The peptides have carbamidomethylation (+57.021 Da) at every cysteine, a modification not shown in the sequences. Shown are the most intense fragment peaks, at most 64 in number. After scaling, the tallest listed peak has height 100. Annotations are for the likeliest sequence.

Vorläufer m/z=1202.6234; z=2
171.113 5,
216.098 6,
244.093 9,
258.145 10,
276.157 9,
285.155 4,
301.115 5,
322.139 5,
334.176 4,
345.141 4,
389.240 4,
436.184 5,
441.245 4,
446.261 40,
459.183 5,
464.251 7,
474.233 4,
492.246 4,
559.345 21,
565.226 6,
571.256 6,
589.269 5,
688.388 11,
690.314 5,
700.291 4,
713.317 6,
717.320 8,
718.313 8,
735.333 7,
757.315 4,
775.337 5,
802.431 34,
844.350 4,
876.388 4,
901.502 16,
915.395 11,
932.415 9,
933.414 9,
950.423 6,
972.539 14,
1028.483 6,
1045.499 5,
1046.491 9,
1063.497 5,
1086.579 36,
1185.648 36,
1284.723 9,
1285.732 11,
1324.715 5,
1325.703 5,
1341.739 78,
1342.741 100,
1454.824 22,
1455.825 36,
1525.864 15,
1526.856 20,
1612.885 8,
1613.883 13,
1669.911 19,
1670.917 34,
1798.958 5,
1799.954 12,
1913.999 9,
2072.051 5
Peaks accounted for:
276.157	y2+
389.240	y3+
446.261	y4+
559.345	y5+
688.388	y6+
802.431	y7+
901.502	y8+
972.539	y9+
1086.579	y10+
1185.648	y11+
1284.723	y12+
1341.739	y13+
1454.824	y14+
1525.864	y15+
1612.885	y16+
1669.911	y17+
1798.958	y18+
171.113	b2+
334.176	b3+
492.246	b5+
735.333	b7+
950.423	b10+
258.145	y2-H2O+
1324.715	y13-NH3+
474.233	b5-H2O+
717.320	b7-H2O+
932.415	b10-H2O+
1045.499	b11-H2O+
464.251	a5+
216.098	int(TN)
244.093	int(NE)
285.155	int(VNA)
301.115	int(NEG)
322.139	int(YGT)
345.141	int(TNE)
436.184	int(YGTN)
933.414	b10-H2O+ iso1
1285.732	y12+ iso1
1342.741	y13+ iso1
1455.825	y14+ iso1
1526.856	y15+ iso1
1613.883	y16+ iso1
1670.917	y17+ iso1
Possible peptides:
- GIYGTNEGSAIGVVNAVNELGLEK 0.99
Modifications: none
Mass error: +1.7 ppm
Matched intensity: 85%
Bonds covered: 20 of 23
Precursor neutral mass: 2403.232 Da

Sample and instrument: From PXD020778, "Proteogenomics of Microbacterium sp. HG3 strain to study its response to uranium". Organism: Microbacterium sp. Conditions of this sample: strain: HG3. Protein cleavage by trypsin. The spectra were recorded on Q Exactive HF.